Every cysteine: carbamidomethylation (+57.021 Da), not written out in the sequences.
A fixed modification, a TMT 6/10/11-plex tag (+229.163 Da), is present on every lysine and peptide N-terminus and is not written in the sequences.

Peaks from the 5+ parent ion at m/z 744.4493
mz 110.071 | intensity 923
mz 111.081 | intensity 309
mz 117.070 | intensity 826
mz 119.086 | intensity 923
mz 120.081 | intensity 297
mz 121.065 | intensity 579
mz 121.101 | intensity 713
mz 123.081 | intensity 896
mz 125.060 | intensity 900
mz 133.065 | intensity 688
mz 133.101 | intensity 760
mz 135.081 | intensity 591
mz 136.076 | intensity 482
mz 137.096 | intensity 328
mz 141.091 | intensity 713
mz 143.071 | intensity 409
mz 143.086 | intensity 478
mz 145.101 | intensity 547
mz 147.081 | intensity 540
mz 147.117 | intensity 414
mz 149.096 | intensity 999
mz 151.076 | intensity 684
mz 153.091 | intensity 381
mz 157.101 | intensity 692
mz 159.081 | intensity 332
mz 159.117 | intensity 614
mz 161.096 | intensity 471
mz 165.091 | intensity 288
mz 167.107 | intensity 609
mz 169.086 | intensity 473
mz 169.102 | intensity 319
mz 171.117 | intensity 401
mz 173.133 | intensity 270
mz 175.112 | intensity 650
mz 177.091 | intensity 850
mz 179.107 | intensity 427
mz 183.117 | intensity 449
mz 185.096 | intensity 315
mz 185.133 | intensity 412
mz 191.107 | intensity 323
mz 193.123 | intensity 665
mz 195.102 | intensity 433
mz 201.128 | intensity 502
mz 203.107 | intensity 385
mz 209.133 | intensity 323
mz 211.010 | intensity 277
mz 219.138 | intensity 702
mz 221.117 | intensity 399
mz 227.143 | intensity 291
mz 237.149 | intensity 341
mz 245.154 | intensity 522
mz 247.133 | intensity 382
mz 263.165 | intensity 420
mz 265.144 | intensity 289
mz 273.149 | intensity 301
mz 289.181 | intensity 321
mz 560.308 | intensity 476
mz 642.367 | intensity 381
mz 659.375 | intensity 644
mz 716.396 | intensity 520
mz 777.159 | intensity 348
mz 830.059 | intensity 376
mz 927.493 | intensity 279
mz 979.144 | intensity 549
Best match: CVAVGPGGYTVVVCIGQIVLLKDQKK
Posterior probability: 0.90
Chemical formula: C157[13C]16H293N37[15N]4O43S2
Theoretical neutral mass: 3717.1861 Da
Error: +6.5 ppm
Bond coverage: 7 of 25
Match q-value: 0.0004
Protein match: WD repeat-containing protein 1 (Wdr1, O88342)
Taxon: Mus musculus
Order not shown by the fragments: C1-A3, P6-G8, Y9-V12, V13-I15, G16-I18, V19-K26
Assigned peaks: imm. Y (136.076), b3 (560.308), b4 (659.375), b5 (716.396), y14^3 (777.159), y8^2 (830.059), b8 (927.493), y11^2 (979.144)

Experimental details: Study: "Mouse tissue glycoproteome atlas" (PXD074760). Sample: Mus musculus. Experimental condition: strain: C57BL/6N; material: small intestine; extract: glycopeptide enriched (ZIC-HILIC); sex: 5 male and 5 female mice plus pooled reference in one TMT set. The digestion used trypsin. Fragmentation: HCD; instrument: Orbitrap Exploris 240.